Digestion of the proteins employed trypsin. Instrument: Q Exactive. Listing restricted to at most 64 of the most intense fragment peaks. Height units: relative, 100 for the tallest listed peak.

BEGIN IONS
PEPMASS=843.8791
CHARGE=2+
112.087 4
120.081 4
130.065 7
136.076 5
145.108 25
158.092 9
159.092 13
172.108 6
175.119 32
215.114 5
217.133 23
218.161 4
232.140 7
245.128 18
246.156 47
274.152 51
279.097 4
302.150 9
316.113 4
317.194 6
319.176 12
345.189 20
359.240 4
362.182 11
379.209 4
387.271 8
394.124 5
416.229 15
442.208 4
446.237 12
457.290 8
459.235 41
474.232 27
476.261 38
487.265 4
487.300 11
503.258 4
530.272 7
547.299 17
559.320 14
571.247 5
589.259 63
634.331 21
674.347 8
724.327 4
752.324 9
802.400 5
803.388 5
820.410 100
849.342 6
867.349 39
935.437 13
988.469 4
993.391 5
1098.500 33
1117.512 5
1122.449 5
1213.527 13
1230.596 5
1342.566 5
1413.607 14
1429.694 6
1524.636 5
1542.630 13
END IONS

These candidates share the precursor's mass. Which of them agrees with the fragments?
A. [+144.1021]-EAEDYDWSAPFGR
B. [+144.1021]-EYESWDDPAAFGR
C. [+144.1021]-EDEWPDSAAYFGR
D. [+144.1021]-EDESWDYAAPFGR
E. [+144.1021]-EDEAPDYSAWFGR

Candidate A. How many b and y ions does each candidate match? 18 for A, 5 for B, 5 for C, 7 for D and 9 for E.

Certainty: 0.99
Labelled peaks:
imm(R-NH3) 112.087
imm(F) 120.081
imm(Y) 136.076
cleaved tag 145.108
y1-NH3 158.092
imm(W) 159.092
y1 175.119
y2-NH3 215.114
int PF-CO 217.133
y2 232.140
int PF 245.128
a1 246.156
b1 274.152
int DY 279.097
int PFG 302.150
int AED 316.113
a2 317.194
b2 345.189
y3-NH3 362.182
y3 379.209
int DYD 394.124
int WSAP 442.208
a3 446.237
y4-NH3 459.235
b3 474.232
y4 476.261
y5-NH3 530.272
y5 547.299
b4-H2O 571.247
b4 589.259
y6 634.331
a5 724.327
b5 752.324
y7-H2O 802.400
y7-NH3 803.388
y7 820.410
b6-H2O 849.342
b6 867.349
y8 935.437
y9 1098.500
b8-H2O 1122.449
y10 1213.527
y11 1342.566
y12 1413.607